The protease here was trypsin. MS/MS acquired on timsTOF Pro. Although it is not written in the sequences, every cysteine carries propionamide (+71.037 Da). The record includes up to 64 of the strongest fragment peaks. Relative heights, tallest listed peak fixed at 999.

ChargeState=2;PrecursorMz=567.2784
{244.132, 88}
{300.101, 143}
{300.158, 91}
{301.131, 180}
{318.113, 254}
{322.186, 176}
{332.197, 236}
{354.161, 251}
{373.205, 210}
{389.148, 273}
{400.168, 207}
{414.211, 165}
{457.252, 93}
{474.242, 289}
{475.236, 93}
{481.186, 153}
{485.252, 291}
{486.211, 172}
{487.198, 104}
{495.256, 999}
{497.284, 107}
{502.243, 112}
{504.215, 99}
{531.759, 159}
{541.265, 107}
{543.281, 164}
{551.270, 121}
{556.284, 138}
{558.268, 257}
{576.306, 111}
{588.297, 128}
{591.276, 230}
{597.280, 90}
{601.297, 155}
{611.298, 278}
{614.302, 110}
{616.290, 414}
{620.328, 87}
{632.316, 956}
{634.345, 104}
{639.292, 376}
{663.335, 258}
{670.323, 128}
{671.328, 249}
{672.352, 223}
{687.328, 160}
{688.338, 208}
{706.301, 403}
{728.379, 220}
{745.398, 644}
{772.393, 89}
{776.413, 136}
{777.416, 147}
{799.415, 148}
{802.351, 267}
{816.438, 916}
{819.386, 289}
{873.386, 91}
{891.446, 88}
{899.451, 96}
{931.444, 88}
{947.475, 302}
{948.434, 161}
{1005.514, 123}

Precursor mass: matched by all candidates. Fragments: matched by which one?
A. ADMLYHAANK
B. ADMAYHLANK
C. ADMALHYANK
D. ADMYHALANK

Answer: C
The number of matched b and y ions is 8 for A, 11 for B, 15 for C and 8 for D.

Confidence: 0.99
Assigned peaks:
332.197: y(3)
495.256: y(4)
632.316: y(5)
745.398: y(6)
373.205: y(6) 2+
816.438: y(7)
947.475: y(8)
474.242: y(8) 2+
531.759: y(9) 2+
318.113: b(3)
389.148: b(4)
502.243: b(5)
639.292: b(6)
802.351: b(7)
873.386: b(8)
244.132: y(2)-NH3
728.379: y(6)-NH3
799.415: y(7)-NH3
300.101: b(3)-H2O
611.298: a(6)
558.268: precursor-H2O 2+
301.131: int. HY
322.186: int. ALH
414.211: int. LHY
485.252: int. ALHY
486.211: int. HYAN